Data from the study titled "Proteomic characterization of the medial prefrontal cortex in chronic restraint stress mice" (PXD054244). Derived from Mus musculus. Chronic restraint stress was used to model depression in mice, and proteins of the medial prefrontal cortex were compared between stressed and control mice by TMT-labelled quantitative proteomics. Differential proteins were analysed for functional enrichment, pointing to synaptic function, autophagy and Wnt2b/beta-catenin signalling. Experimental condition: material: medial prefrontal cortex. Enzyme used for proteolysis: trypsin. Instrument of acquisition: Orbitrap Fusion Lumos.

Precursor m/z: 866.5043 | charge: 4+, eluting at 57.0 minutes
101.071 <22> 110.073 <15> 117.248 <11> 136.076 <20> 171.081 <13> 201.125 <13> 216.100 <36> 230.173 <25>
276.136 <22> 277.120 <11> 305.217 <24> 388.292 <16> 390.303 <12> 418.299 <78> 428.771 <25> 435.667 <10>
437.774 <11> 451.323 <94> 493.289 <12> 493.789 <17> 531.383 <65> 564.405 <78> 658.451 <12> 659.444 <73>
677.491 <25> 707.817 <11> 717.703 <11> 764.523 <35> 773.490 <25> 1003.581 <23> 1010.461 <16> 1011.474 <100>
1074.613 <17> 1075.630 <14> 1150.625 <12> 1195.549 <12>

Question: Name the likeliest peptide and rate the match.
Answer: {"(tmtpro)-IIQNTEAGTEDYK(tmtpro)DLSQALSLIK(tmtpro)": 0.90}

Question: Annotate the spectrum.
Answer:
| m/z | ion |
|---|---|
| 451.323 | y1 |
| 564.405 | y2 |
| 677.491 | y3 |
| 764.523 | y4 |
| 418.299 | b1 |
| 531.383 | b2 |
| 659.444 | b3 |
| 773.490 | b4 |
| 1003.581 | b6 |
| 1074.613 | b7 |
| 1150.625 | b15++ |
| 390.303 | a1 |
| 201.125 | int LS |
| 216.100 | int NT |
| 101.071 | imm. Q |
| 136.076 | imm. Y |
| 305.217 | whole tag |

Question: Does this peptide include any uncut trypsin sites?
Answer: Total missed: 1 (after K13).

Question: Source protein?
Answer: Rho guanine nucleotide exchange factor 18 (Arhgef18, Q6P9R4), residues 651 to 673.

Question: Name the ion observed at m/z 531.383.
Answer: The ion b2 gives the peak at m/z 531.383; it corresponds to the first 2 residues (II), charge 1+.

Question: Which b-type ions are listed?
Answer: b1, b2, b3, b4, b6, b7 and b15.